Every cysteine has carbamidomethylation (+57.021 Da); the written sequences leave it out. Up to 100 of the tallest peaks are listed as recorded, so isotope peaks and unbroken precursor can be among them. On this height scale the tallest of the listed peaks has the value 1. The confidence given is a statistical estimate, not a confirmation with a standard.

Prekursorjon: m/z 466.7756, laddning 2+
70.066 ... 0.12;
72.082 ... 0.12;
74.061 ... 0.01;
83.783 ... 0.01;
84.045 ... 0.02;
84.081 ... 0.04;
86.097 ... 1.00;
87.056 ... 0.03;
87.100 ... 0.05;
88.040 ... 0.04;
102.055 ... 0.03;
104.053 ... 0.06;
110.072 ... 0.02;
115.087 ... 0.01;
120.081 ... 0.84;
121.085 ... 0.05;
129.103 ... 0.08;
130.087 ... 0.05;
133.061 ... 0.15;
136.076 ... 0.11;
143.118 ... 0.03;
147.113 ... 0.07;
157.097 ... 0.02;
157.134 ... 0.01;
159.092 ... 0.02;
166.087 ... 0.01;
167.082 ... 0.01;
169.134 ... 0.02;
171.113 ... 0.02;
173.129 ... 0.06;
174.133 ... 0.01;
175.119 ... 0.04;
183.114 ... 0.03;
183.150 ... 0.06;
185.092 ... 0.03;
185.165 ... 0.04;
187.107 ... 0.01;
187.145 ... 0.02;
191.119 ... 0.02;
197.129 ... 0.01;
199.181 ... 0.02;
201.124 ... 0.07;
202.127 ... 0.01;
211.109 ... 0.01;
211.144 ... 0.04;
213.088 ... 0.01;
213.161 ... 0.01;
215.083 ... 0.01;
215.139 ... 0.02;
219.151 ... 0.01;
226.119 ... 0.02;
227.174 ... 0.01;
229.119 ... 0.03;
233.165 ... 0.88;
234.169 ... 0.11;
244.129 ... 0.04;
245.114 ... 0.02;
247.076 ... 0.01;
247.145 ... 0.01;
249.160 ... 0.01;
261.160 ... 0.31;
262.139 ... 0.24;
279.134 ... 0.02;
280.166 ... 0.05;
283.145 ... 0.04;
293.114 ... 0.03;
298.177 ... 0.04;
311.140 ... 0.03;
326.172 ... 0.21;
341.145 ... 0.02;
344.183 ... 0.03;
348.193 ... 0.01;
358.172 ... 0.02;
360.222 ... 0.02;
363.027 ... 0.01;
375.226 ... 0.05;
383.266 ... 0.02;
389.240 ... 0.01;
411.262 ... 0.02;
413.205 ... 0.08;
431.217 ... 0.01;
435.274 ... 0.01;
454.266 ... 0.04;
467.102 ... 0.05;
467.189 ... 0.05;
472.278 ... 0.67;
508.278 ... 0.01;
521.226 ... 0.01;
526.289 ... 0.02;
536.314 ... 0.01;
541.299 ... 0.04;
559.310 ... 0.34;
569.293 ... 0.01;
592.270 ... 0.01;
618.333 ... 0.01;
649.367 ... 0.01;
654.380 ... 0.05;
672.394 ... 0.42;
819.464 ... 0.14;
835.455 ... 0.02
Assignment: LFLSPLDK
Certainty: almost certain
Runners-up: none
Elemental formula: C45H73N9O12 | Monoisotopic mass: 931.5379 Da | Precursor error: -1.3 ppm | Matched intensity: 83% | Bonds covered: 7 of 7 | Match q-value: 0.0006
Fragment matches:
70.066 immonium P
84.081 immonium K-NH3
86.097 immonium L/I
87.100 immonium L/I 13C
88.040 immonium D
120.081 immonium F
121.085 immonium F 13C
129.103 y1-H2O
130.087 y1-NH3
147.113 y1
157.097 internal-SP-CO
167.082 internal-SP-H2O
173.129 internal-LS-CO
174.133 internal-LS-CO 13C
183.114 internal-LS-H2O
183.150 internal-PL-CO
185.092 internal-SP
201.124 internal-LS
202.127 internal-LS 13C
211.144 internal-PL
229.119 internal-LD
233.165 a2
234.169 a2 13C
244.129 y2-H2O
245.114 y2-NH3
261.160 b2
262.139 y2
280.166 internal-LSP-H2O
298.177 internal-LSP
326.172 internal-PLD
348.193 internal-FLS
375.226 y3
411.262 internal-LSPL
413.205 internal-SPLD
454.266 y4-H2O
472.278 y4
541.299 y5-H2O
559.310 y5
654.380 y6-H2O
672.394 y6
819.464 y7

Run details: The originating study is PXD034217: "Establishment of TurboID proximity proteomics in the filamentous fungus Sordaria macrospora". The biological source of the sample is Sordaria macrospora. Sample details: material: mycelium; medium: Sordaria Westergaard's medium with 50 nM biotin and 40 mg/L arginine; time: 4 days growth; treatment: biotin boost 10 µM, 30 min; extract: biotin affinity purification (Strep-Tactin). Cleavage enzyme: trypsin. Instrument used: Q Exactive HF. Peaks come from MaxQuant's processed lists, in which most multiply charged fragments are given as 1+.